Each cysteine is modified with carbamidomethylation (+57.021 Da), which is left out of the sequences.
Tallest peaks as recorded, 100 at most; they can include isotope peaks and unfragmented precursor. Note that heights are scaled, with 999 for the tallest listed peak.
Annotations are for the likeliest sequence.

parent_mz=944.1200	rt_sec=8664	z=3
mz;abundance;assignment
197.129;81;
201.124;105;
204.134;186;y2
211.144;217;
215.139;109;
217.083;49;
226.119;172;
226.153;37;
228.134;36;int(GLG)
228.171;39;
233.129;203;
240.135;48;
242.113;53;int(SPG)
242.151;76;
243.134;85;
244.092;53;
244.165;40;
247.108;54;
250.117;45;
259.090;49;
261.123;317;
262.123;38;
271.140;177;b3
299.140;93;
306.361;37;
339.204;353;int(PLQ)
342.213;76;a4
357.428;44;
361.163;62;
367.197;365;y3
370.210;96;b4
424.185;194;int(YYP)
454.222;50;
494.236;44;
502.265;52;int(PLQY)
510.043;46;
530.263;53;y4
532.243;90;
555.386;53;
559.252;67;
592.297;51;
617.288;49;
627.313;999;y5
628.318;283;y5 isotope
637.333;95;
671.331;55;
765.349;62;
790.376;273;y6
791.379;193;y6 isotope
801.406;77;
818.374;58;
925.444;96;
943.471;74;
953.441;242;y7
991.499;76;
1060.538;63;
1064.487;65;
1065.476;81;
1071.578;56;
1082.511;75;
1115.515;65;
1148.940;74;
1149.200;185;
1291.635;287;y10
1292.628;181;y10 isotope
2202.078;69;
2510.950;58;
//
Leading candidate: VGNVEYFGLGNSPGFPLQYYPYYGK selected as M+1 (confidence 0.50); or VGNVEYFGLGN[Deamidated]SPGFPLQYYPYYGK (confidence 0.40)
Source protein: Sodium/potassium-transporting ATPase subunit beta-1 (ATP1B1, P05026)
Residues: 224-248
Taxon: Homo sapiens
Precursor neutral mass: 2829.338 Da (M+1 peak)

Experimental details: Sample from Homo sapiens. Sample conditions: material: lymph node metastasis tissue; clinical group: metastatic melanoma; extract: tryptic peptides, SCX fractionated; method: nano-LC C18, Q Exactive top10 DDA; fraction: SCX fraction 500 mM KCl. enzyme=trypsin. Frag. method: HCD.